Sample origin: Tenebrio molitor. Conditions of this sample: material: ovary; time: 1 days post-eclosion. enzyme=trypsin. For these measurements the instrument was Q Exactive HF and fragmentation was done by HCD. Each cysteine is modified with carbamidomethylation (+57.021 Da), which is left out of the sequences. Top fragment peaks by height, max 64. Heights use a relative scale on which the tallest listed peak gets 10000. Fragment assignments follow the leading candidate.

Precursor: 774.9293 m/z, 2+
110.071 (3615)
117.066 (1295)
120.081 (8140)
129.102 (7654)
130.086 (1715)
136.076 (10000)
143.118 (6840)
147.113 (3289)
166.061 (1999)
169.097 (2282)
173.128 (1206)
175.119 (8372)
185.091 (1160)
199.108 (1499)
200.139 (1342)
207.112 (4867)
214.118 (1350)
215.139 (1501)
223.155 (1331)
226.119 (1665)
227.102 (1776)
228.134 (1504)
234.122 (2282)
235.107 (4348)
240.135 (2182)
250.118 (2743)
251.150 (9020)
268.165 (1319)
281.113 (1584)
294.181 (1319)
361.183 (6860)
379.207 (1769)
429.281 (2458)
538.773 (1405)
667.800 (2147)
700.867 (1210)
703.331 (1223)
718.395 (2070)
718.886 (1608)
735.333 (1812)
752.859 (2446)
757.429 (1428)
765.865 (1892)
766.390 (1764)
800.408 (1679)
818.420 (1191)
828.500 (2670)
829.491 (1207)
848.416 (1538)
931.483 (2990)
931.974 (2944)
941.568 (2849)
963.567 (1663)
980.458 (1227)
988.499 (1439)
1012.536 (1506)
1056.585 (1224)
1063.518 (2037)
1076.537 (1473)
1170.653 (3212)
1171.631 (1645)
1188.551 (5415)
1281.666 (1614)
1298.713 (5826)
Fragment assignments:
y1 +R 175.119
y7 828.500
y8 +I 941.568
y9 +D 1056.585
y10 +N 1170.653
y11 +Q 1298.713
y12 2+ +H 718.395
b2 +LH 251.150
b3 +Q 379.207
b6 2+ +NDI 361.183
y11-NH3 1281.666
a2 223.155
H immonium 110.071
ID: LHQNDIAINELIR, 99%
Molecular formula: C67H113N21O21
Calculated monoisotopic mass: 1547.8420 Da
Precursor error: +1.3 ppm
Backbone bonds with an ion: 7 of 12
From protein: 26S proteasome non-ATPase regulatory subunit 7 (GEV33_005927, A0A8J6HDL4)
Observed mass: 1547.844 Da
Order not fixed by the main ion series: A7-I12